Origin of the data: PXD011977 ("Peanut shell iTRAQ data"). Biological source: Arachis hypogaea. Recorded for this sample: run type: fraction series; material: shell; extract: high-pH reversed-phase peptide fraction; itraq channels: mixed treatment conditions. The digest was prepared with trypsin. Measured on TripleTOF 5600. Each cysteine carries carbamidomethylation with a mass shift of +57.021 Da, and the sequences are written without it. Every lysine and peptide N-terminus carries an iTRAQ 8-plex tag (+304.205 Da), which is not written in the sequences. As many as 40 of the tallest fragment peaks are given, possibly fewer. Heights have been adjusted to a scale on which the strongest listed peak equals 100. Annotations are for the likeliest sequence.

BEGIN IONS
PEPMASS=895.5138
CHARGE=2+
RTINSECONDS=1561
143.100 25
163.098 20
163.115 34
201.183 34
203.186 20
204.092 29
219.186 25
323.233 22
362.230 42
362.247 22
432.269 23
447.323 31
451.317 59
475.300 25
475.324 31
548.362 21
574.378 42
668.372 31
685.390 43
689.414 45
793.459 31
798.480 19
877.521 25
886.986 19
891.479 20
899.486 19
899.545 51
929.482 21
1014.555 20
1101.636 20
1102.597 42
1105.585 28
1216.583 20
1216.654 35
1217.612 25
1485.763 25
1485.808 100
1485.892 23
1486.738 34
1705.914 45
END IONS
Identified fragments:
685.390 → y(6)
798.480 → y(7) +L
899.545 → y(8) +T
1014.555 → y(9) +D
362.230 → b(1) +G
475.324 → b(2) +L
574.378 → b(3) +V
689.414 → b(4) +D
891.479 → b(6) +SD
1105.585 → b(8) +TL
668.372 → y(6)-NH3
447.323 → a(2)
886.986 → p-NH3(2+)
Suggested sequence: GLVDSDTLPLNVSR (prob. 0.99)
Elemental formula: C70[13C]7H132N21[15N]O26; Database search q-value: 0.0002; Observed mass: 1789.013 Da; Order not shown by the fragments: P9-R14